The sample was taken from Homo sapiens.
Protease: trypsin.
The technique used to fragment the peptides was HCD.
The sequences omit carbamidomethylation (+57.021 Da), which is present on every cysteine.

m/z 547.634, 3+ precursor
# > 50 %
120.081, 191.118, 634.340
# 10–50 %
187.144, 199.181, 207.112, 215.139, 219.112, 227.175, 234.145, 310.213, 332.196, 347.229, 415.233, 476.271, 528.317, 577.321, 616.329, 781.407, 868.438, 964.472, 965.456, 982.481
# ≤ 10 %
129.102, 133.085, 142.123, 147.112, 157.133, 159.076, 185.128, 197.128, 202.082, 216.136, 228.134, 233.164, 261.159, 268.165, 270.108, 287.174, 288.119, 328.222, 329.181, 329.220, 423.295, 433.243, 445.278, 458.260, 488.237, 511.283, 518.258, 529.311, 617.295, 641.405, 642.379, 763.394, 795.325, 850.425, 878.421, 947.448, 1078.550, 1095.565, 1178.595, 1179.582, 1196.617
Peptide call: AFIITLNSFGTELSK, probability 0.50; else AFIITINSFGTELSK, probability 0.50
These differ only by I and L, which have the same mass.
Measured neutral mass: 1639.880 Da
What each peak is under the best match: immonium F 120.08; y1-H2O 129.10; y1 147.11; int GT 159.08; int IT-CO 187.14; a2 191.12; int IT-H2O 197.13; int II-CO 199.18; int NS 202.08; int IT 215.14; y2-H2O 216.14; b2 219.11; int II 227.18; int LN 228.13; int FI-CO 233.16; y2 234.15; int FI 261.16; int GTE-H2O 270.11; int GTE 288.12; int IIT-H2O 310.21; int IIT 328.22; int TLN 329.18; y3-H2O 329.22; b3 332.20; y3 347.23; b4 445.28; y4-H2O 458.26; y4 476.27; b5-H2O 528.32; y5 577.32; y6-H2O 616.33; y6 634.34; b6-H2O 641.41; y7-H2O 763.39; y7 781.41; y8-H2O 850.43; y8 868.44; y9-H2O 964.47; y9-NH3 965.46; y9 982.48; y10 1095.57; y11-H2O 1178.60; y11-NH3 1179.58; y11 1196.62